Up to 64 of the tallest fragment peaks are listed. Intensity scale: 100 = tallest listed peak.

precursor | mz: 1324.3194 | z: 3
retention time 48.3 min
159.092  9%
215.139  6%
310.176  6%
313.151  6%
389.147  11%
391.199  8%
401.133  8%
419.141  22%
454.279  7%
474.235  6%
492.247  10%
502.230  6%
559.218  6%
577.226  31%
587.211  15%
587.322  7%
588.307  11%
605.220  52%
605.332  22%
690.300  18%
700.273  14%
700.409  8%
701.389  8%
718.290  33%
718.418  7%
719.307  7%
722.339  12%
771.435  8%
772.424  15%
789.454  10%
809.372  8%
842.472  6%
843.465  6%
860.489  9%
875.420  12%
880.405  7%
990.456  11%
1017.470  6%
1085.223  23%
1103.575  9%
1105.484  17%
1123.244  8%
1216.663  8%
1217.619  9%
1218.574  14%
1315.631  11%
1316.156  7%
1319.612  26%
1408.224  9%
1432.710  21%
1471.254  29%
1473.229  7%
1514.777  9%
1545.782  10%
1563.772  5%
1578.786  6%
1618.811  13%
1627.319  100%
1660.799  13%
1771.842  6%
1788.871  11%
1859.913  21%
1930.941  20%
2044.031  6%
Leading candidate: TDSDWIPQSPGSSLYIRPFIFATGLGFHASPADEYK (high)
PTMs: none | Monoisotopic mass: 3969.9214 Da | Bond coverage: 13 of 35 | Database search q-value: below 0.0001 | Protein match: Branched-chain-amino-acid aminotransferase (Celly_0337, F0RHR3) | Position in protein: 125-160 | Precursor neutral mass: 3969.936 Da
Explained peaks:
159.092,imm. W
310.176,y2
313.151,y5^2+
389.147,internal SDW
401.133,b4-18
419.141,b4
502.230,internal SDWI
577.226,a5
587.211,b5-18
605.220,b5
722.339,y6
809.372,y7
880.405,y8
1017.470,y9
1103.575,y20-18^2+
1471.254,y27^2+
1514.777,y28^2+
1563.772,y15
1578.786,y29^2+
1618.811,y30-17^2+
1627.319,y30^2+
Looks chimeric with: TLYNLLAAQDILTLDDYEEHLGK/2 at m/z 1324.68, with b2 215.139, y4 454.279, b4 492.247, b5 605.332, b6 718.418, b7 789.454, b8 860.489, y8 990.456, y9 1105.484, b11 1216.663, y10 1218.574, y11 1319.612, y13 1545.782, y15 1788.871, y16 1859.913, y17 1930.941, y18 2044.031

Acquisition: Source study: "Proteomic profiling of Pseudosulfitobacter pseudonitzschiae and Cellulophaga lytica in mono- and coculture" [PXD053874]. Organisms in this study: Cellulophaga lytica and Pseudosulfitobacter pseudonitzschiae. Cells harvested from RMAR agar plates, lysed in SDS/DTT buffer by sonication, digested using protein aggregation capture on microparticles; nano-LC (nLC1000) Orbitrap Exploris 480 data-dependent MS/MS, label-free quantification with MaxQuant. The digestion used trypsin. Fragmentation by HCD; spectra measured on Orbitrap Exploris 480.